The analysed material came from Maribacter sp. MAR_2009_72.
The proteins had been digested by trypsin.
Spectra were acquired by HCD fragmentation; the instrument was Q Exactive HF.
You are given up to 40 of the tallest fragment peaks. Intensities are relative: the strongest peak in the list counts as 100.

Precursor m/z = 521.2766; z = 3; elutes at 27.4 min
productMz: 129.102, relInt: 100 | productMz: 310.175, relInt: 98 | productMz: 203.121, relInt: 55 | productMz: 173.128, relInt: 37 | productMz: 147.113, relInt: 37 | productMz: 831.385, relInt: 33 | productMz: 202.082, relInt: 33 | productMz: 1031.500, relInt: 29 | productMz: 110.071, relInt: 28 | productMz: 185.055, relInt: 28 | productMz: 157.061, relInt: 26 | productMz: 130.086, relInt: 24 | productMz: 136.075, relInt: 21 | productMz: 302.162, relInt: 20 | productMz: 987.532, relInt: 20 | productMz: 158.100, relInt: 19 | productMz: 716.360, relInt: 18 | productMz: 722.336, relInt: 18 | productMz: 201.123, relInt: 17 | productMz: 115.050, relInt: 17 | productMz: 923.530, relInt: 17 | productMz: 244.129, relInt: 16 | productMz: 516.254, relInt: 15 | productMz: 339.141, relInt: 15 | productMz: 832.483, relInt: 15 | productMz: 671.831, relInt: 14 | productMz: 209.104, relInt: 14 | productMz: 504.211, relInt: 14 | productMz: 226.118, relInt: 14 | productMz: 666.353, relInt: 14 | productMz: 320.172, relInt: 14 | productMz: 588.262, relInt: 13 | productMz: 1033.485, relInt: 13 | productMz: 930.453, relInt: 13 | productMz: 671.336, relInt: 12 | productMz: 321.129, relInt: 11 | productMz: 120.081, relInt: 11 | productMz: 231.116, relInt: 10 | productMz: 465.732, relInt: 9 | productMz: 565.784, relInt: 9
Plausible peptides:
1) MVTDKPGNVM(ox)VVAGK (tentative)
Precursor neutral mass: 1560.808 Da
Assignments:
m/z 129.102: y_1-H2O
m/z 203.121: a_2
m/z 147.113: y_1
m/z 130.086: y_1-NH3
m/z 302.162: y_6-NH3²⁺
m/z 987.532: y_10
m/z 923.530: y_10-CH4SO
m/z 671.831: b_13-NH3²⁺ isotope
m/z 666.353: y_13²⁺
m/z 671.336: b_13-NH3²⁺
m/z 231.116: b_2